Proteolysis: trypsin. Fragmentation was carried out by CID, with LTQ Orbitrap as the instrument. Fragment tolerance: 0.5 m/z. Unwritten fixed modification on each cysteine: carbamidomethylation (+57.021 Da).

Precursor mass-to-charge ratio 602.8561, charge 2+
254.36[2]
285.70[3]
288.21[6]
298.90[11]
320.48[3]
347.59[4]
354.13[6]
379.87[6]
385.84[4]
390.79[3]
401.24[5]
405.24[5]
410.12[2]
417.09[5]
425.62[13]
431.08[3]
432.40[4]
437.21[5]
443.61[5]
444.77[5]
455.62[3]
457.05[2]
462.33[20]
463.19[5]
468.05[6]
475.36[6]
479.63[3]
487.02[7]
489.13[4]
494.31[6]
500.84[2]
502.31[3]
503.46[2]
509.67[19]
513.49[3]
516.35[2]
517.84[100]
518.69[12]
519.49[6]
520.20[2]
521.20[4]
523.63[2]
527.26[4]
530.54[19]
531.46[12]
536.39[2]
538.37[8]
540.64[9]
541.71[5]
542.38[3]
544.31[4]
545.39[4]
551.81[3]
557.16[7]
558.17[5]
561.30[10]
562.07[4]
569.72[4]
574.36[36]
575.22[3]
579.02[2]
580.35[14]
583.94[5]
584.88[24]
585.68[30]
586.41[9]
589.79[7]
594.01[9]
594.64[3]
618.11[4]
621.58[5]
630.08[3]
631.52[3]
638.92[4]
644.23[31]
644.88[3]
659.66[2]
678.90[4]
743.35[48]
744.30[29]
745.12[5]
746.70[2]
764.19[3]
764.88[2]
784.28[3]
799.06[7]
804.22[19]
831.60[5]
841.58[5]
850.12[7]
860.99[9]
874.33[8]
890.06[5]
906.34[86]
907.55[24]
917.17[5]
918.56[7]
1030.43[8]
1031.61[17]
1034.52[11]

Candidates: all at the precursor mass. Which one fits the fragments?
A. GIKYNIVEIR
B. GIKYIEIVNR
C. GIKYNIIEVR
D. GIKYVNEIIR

D, that is, GIKYVNEIIR.

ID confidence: almost certain
Assigned peaks: y8++ (517.84) | y7+ (906.34) | y6+ (743.35) | y9++ (574.36) | y5+ (644.23) | y6+ iso1 (744.30) | b4+ (462.33) | b7+ (804.22) | y8+ (1034.52) | b3+ (298.90) | b5+ (561.30) | precursor-H2O++ (594.01) | b9+ (1030.43) | y2+ (288.21) | y3+ (401.24) | b4+ iso1 (463.19) | b5-NH3+ (544.31)